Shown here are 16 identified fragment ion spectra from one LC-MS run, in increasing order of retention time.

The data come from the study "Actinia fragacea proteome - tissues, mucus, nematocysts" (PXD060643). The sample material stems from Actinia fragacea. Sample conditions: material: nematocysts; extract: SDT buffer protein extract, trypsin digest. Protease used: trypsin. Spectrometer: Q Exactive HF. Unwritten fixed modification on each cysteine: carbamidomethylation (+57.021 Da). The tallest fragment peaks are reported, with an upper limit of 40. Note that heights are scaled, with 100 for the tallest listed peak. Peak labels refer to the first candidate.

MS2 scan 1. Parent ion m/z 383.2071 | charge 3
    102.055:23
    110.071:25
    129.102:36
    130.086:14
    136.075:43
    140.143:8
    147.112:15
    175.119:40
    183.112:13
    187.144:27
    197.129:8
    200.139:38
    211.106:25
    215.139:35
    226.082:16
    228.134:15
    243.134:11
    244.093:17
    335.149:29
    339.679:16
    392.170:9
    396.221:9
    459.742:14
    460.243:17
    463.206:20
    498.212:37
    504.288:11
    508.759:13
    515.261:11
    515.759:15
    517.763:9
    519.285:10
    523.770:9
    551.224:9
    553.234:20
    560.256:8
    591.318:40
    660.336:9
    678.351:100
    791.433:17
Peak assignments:
y1 +R	175.12
y4 +SNK	504.29
y5 +S	591.32
y6 +S	678.35
y6 2+	339.68
y7 +L	791.43
y7 2+	396.22
y9 2+ +EN	517.76
b2 +LE	243.13
y6-H2O	660.34
y9-H2O 2+	508.76
a2	215.14
immonium E	102.06
Hits:
  LENLSSSNKR (confidence 0.99)
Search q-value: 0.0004

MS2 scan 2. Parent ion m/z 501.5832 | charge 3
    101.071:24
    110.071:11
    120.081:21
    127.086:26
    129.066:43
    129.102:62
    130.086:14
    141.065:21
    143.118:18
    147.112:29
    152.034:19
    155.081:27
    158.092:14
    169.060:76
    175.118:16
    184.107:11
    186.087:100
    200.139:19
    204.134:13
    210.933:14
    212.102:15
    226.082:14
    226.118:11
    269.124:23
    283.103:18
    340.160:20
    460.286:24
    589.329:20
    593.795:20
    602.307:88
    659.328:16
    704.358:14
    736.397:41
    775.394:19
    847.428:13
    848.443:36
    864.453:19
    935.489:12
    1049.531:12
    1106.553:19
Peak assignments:
y1 +K	147.11
y4 +ANK	460.29
y5 +E	589.33
y6 +F	736.40
y7 +Q	864.45
y8 +A	935.49
y9 +N	1049.53
y10 +G	1106.55
y11 2+ +P	602.31
y12 2+ +N	659.33
b2 +GQ	186.09
y1-H2O	129.10
y1-NH3	130.09
y7-NH3	847.43
y11-NH3 2+	593.80
b2-NH3	169.06
b3-NH3	283.10
a2	158.09
int. PG-CO	127.09
int. PG	155.08
int. NP-CO	184.11
int. NP	212.10
int. NPG	269.12
int. QNP	340.16
immonium Q	101.07
immonium F	120.08
Hits:
  GQNPGNAQFEANKK (confidence 0.99)
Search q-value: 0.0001

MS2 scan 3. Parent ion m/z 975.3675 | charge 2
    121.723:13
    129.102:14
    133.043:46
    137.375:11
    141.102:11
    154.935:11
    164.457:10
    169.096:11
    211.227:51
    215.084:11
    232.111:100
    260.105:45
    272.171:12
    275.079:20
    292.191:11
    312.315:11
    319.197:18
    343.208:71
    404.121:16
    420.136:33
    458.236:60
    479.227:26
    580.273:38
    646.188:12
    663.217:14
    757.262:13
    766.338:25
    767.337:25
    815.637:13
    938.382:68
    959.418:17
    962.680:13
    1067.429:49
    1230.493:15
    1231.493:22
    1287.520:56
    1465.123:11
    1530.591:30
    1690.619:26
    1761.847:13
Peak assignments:
y3 +TAK	319.20
y4 +C	479.23
y5 +T	580.27
y7 +GE	766.34
y9 +GD	938.38
y10 +E	1067.43
y11 +Y	1230.49
y12 +G	1287.52
y14 +NE	1530.59
y15 +C	1690.62
b2 +CV	260.11
b3 +C	420.14
b5 +NE	663.22
y1-H2O	129.10
b5-NH3	646.19
a1	133.04
a2	232.11
int. CN	275.08
int. CNE	404.12
y11 iso1	1231.49
Hits:
  CVCNEGYEGDGETCTAK (confidence 0.99)
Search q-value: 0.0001

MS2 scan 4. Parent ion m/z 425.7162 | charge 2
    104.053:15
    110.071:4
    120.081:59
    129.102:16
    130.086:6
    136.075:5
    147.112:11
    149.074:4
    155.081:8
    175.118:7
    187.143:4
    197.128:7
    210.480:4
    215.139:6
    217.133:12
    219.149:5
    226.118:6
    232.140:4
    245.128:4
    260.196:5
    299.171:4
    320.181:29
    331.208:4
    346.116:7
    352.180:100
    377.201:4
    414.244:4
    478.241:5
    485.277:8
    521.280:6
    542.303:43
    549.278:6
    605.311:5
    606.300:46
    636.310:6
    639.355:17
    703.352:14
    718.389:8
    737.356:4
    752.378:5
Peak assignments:
y1 +R	175.12
y2 +G	232.14
y3 +V	331.21
y4 +M[Oxidation]	478.24
y5 +A	549.28
y6 +G	606.30
y7 +P	703.35
y7 2+	352.18
b2 +FP	245.13
y4-CH4SO	414.24
y6-CH4SO	542.30
y7-CH4SO	639.36
y7-CH4SO 2+	320.18
a2	217.13
int. PG	155.08
int. PGA	226.12
immonium M	104.05
immonium F	120.08
Hits:
  FPGAM[Oxidation]VGR (confidence 0.99)
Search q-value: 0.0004

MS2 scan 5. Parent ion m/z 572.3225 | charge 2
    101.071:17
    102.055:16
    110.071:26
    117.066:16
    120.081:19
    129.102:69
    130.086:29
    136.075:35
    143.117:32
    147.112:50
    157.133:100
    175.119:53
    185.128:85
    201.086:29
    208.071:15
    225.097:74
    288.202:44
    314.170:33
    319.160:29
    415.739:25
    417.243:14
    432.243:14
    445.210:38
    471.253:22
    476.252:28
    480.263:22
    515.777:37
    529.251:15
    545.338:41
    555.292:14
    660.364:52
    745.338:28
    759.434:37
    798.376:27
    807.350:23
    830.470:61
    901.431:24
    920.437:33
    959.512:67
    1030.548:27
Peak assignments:
y1 +R	175.12
y2 +L	288.20
y3 +E	417.24
y4 +K	545.34
y5 +D	660.36
y6 +V	759.43
y7 +A	830.47
y7 2+	415.74
y8 +E	959.51
y8 2+	480.26
y9 +A	1030.55
y9 2+	515.78
b2 +LA	185.13
b3 +E	314.17
y8-H2O 2+	471.25
a2	157.13
int. AE	201.09
immonium E	102.06
Hits:
  LAEAVDKELR (confidence 0.99)
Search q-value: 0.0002

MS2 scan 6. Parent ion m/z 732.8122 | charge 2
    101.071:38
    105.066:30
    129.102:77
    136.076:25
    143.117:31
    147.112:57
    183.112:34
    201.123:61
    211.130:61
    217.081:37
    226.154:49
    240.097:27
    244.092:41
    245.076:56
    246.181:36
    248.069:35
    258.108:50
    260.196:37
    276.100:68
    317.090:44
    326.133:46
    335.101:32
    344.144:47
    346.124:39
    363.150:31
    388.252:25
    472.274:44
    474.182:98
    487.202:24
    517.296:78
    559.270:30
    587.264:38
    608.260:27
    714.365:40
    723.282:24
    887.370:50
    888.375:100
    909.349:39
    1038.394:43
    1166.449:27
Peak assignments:
y4	608.26
y5 +D	723.28
y7 +DA	909.35
y8 +E	1038.39
y9 +Q	1166.45
a2	143.12
immonium Q	101.07
Hits:
  AVQQEDADSWCR (confidence 0.90)
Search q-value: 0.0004

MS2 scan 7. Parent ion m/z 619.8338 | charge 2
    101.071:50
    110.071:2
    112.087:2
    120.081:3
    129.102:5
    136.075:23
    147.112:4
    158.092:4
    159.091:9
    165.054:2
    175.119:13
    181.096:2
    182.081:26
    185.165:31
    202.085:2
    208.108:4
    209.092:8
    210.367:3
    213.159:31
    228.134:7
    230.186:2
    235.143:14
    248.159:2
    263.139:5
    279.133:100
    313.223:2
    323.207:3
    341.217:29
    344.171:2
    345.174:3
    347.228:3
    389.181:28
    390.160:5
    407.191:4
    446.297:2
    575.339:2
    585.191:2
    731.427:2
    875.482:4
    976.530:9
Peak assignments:
y1 +K	147.11
y2 +T	248.16
y3 +V	347.23
y4 +V	446.30
y5 +E	575.34
y7 +GV	731.43
y9 +GS	875.48
y10 +T	976.53
b2 +VY	263.14
y1-H2O	129.10
a2	235.14
immonium Y	136.08
Hits:
  VYTGSGVEVVTK (confidence 0.99)
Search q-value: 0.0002

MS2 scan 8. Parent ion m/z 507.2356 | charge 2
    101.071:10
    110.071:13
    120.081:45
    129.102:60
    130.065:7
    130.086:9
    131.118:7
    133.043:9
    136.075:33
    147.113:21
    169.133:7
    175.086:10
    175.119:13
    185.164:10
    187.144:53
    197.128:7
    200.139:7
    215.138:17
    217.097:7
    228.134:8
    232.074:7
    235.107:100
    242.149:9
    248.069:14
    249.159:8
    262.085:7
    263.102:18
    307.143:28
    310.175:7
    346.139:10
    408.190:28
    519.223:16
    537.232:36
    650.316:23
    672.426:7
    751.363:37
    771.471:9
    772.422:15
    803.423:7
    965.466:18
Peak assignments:
y1 +K	147.11
y2 +C	307.14
y3 +T	408.19
y4 +E	537.23
y5 +I	650.32
y6 +T	751.36
b2 +DF	263.10
y1-H2O	129.10
y1-NH3	130.09
y4-H2O	519.22
b3-H2O	346.14
a2	235.11
int. TI-CO	187.14
int. TI-H2O	197.13
int. TI	215.14
int. TC	262.09
immonium F	120.08
immonium C(cam)	133.04
Hits:
  DFTIETCK (confidence 0.99)
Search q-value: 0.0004

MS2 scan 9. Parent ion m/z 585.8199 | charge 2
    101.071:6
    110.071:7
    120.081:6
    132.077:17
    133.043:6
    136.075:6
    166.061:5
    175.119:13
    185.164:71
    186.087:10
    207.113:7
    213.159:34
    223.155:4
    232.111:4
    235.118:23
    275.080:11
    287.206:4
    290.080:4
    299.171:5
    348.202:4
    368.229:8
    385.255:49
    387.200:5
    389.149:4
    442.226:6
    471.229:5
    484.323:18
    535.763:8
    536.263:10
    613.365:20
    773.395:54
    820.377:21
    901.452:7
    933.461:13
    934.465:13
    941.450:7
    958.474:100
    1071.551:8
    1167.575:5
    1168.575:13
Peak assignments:
y1 +R	175.12
y3 +PL	385.26
y4 +V	484.32
y5 +E	613.37
y6 +C	773.40
y6 2+	387.20
y7 +Q	901.45
y8 +G	958.47
y9 +L	1071.55
b2 +VL	213.16
y3-NH3	368.23
y7-H2O 2+	442.23
y8-NH3	941.45
y8-NH3 2+	471.23
a2	185.16
int. GQ	186.09
int. CE	290.08
int. LGQ	299.17
int. CEV	389.15
immonium Q	101.07
immonium C(cam)	133.04
Hits:
  VLGQCEVPLR (confidence 0.99)
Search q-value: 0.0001

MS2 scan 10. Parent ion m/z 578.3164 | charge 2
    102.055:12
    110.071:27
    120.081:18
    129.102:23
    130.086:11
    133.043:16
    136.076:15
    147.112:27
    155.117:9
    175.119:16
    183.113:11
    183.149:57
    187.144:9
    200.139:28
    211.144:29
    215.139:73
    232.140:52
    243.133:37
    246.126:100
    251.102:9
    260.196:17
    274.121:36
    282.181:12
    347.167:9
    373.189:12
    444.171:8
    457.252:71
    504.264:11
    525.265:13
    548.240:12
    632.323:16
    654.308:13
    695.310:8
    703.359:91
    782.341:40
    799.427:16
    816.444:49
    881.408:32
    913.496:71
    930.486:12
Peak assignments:
y1 +K	147.11
y2 +L	260.20
y4 +DE	504.26
y5 +Q	632.32
y6 +A	703.36
y7 +L	816.44
y8 +P	913.50
y8 2+	457.25
b2 +LE	243.13
y1-H2O	129.10
y1-NH3	130.09
a2	215.14
int. PL-CO	183.15
int. PL	211.14
int. PLA	282.18
int. AQDE	444.17
int. PLAQD	525.27
int. PLAQDE	654.31
immonium E	102.06
Hits:
  LEPLAQDELK (confidence 0.99)
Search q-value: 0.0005

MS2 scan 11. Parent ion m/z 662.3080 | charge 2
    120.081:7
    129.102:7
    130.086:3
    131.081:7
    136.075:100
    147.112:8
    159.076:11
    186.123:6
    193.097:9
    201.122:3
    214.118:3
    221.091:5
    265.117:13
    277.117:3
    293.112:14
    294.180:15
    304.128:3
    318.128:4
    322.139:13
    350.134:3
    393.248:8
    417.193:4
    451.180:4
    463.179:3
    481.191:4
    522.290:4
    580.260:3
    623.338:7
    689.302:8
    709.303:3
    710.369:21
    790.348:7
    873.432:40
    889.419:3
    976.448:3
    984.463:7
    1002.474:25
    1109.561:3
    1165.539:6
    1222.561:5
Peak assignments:
y1 +K	147.11
y2 +F	294.18
y3 +V	393.25
y4 +E	522.29
y5 +T	623.34
y6 +S	710.37
y7 +Y	873.43
y8 +E	1002.47
y9 +Y	1165.54
y10 +G	1222.56
b2 +TG	159.08
b3 +Y	322.14
b4 +E	451.18
y1-H2O	129.10
y1-NH3	130.09
y8-H2O	984.46
b3-H2O	304.13
a2	131.08
int. GY-CO	193.10
int. GY	221.09
int. YE-CO	265.12
int. YE	293.11
int. STE	318.13
int. GYE	350.13
int. STEV	417.19
int. EYST	481.19
immonium F	120.08
immonium Y	136.08
Hits:
  TGYEYSTEVFK (confidence 0.99)
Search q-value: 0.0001

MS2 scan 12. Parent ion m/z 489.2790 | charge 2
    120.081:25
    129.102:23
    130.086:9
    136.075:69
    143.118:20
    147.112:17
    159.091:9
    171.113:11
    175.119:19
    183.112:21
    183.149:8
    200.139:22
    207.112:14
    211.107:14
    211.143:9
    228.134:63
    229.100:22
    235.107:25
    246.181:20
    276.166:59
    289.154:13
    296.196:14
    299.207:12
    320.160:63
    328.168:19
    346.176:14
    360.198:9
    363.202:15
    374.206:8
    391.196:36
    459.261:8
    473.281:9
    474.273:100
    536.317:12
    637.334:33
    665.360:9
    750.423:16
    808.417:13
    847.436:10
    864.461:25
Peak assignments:
y1 +K	147.11
y2 +V	246.18
y4 +PM	474.27
y5 +Y	637.33
y6 +I	750.42
y7 +N	864.46
b2 +IN	228.13
y1-H2O	129.10
y1-NH3	130.09
y3-NH3	360.20
y7-NH3	847.44
b2-NH3	211.11
a2	200.14
int. PM	229.10
int. PMV	328.17
int. IYP	374.21
int. NIY	391.20
immonium Y	136.08
Hits:
  INIYPMVK (confidence 0.99)
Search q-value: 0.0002

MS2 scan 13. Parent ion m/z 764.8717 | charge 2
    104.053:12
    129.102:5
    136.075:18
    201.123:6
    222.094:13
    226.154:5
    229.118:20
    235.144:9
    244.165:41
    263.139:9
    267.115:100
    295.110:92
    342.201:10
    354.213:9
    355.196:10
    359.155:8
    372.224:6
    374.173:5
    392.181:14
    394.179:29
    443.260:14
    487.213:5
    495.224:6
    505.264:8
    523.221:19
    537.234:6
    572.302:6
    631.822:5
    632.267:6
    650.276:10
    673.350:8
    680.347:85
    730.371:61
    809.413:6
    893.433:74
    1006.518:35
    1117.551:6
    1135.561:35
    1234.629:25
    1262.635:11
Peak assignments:
y2 +PK	244.17
y3 +Q	372.22
y4 +A	443.26
y5 +E	572.30
y6 +T	673.35
y7 +G	730.37
y8 +Y	893.43
y9 +L	1006.52
y10 +E	1135.56
y11 +V	1234.63
b2 +MY	295.11
b3 +V	394.18
b4 +E	523.22
y1-H2O	129.10
y2-H2O	226.15
y3-H2O	354.21
y3-NH3	355.20
y10-H2O	1117.55
a2	267.12
a4	495.22
int. VE-CO	201.12
int. VE	229.12
int. YV-CO	235.14
int. YV	263.14
int. VEL	342.20
int. GTEA	359.16
int. YVE-H2O	374.17
int. YVE	392.18
int. YVEL	505.26
immonium M	104.05
immonium Y	136.08
Hits:
  MYVELYGTEAQPK (confidence 0.99)
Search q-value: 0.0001

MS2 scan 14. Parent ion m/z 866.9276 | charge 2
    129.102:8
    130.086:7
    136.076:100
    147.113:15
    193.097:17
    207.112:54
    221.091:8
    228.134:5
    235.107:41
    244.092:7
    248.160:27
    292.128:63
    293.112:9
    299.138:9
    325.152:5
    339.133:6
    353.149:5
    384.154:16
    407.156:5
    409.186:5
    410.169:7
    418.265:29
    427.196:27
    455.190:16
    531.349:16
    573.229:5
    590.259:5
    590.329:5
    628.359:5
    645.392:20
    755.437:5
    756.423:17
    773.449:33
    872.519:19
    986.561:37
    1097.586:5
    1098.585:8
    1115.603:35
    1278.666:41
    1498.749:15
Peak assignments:
y1 +K	147.11
y2 +T	248.16
y4 +GI	418.27
y5 +L	531.35
y6 +N	645.39
y7 +Q	773.45
y8 +V	872.52
y9 +N	986.56
y10 +E	1115.60
y11 +Y	1278.67
y13 +GY	1498.75
b2 +AY	235.11
b3 +G	292.13
b4 +Y	455.19
y1-H2O	129.10
y1-NH3	130.09
y6-NH3	628.36
y7-H2O	755.44
y7-NH3	756.42
y10-H2O	1097.59
y10-NH3	1098.59
a2	207.11
a4	427.20
int. YG-CO	193.10
int. YG	221.09
int. VQ	228.13
int. EN	244.09
int. YE	293.11
int. YGY	384.15
int. YEN	407.16
immonium Y	136.08
Hits:
  AYGYYENVQNLGITK (confidence 0.99)
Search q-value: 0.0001

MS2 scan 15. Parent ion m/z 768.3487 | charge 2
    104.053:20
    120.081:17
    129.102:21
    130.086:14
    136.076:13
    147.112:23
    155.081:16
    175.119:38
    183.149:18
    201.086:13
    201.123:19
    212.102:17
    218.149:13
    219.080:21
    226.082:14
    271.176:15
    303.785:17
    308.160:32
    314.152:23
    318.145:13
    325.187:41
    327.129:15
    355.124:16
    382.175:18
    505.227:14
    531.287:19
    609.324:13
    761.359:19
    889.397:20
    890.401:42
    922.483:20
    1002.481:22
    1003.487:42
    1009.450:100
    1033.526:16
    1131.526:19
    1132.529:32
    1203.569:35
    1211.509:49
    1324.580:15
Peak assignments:
y1 +K	147.11
y2 +A	218.15
y9	1009.45
y9 2+	505.23
y11 +SD	1211.51
y12 +I	1324.58
b2 +NP	212.10
b3 +I	325.19
y1-H2O	129.10
y1-NH3	130.09
y2-NH3	201.12
b3-NH3	308.16
immonium M	104.05
Hits:
  NPISDPSMMVDMAK (confidence 0.90)
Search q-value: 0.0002

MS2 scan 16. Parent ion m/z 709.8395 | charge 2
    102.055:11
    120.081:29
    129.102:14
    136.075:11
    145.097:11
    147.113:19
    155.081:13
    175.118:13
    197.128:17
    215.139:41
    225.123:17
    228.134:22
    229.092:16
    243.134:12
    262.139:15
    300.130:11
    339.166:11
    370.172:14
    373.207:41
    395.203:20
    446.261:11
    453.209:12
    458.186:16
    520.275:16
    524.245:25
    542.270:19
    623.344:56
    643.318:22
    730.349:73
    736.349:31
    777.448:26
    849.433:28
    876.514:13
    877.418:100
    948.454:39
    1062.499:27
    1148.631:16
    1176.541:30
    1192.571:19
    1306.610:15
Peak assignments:
y1 +R	175.12
y3 +GY	395.20
y4 +F	542.27
y5 +T	643.32
y6 +S	730.35
y8 +AF	948.45
y9 +N	1062.50
y10 +N	1176.54
b2 +EL	243.13
b2-H2O	225.12
b3-H2O	339.17
b4-H2O	453.21
b5-H2O	524.25
a1	102.06
a2	215.14
int. NN	229.09
int. NNA	300.13
immonium F	120.08
immonium Y	136.08
Hits:
  ELNNAFSTFGYR (confidence 0.99)
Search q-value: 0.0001
Likely also present: INDDLISEFPEK/2 at m/z 710.36, with y1 147.11, b2 228.13, y3 373.21, b4 458.19, y4 520.28, y6 736.35, y7 849.43, y10 1192.57, y11 1306.61